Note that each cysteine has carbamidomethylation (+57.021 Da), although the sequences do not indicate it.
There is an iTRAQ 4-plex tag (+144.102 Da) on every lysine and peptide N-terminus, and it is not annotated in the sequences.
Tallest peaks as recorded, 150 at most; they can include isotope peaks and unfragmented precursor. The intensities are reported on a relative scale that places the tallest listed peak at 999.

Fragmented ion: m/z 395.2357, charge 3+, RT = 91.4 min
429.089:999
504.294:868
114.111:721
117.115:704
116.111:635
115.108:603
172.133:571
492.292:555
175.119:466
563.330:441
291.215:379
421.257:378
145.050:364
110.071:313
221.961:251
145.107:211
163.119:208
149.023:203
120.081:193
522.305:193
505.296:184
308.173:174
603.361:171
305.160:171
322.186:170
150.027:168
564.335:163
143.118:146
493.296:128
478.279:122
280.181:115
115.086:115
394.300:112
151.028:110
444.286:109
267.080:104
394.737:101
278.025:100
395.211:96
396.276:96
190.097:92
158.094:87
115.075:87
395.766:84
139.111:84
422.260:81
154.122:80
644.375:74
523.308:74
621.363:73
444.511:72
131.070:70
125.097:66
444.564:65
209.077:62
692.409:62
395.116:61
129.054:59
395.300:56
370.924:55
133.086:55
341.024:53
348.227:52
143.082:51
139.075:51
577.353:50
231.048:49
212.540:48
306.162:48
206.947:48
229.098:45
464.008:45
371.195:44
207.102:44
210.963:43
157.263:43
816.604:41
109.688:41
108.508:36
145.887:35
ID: YLTVAAVFR - 0.99
Calculated mass: 1182.6883 Da | Precursor error: -2.5 ppm | Explained intensity: 54% | Bond coverage: 7 of 8 | Residues the ladder does not order: A6-V7
Fragment ions: 114.11 [tag reporter] | 115.09 [AA-CO internal] | 115.11 [tag reporter] | 116.11 [tag reporter] | 117.12 [tag reporter] | 120.08 [immonium F] | 143.08 [AA internal] | 145.11 [cleaved tag] | 158.09 [y1-NH3] | 175.12 [y1] | 280.18 [a1] | 305.16 [y2-NH3] | 306.16 [y2-NH3 M+1] | 308.17 [b1] | 322.19 [y2] | 421.26 [b2] | 422.26 [b2 M+1] | 492.29 [y4] | 493.30 [y4 M+1] | 504.29 [b3-H2O] | 505.30 [b3-H2O M+1] | 522.31 [b3] | 523.31 [b3 M+1] | 563.33 [y5] | 564.34 [y5 M+1] | 603.36 [b4-H2O] | 692.41 [b5]

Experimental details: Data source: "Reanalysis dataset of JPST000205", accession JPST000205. The biological source of the sample is Homo sapiens. Quantitative proteomics comparing a metastatic clone of the colorectal cancer cell line HCT116 with its non-metastatic parent clone. Samples were iTRAQ 4-plex labelled (metastatic: 116/117. The sample: strain: HCT116; material: cells; health: colorectal cancer; itraq mix: metastatic clone (116, 117) vs non-metastatic parent clone (114, 115). Enzymatic digestion was performed using trypsin. What were the spectra measured on? LTQ Orbitrap Velos.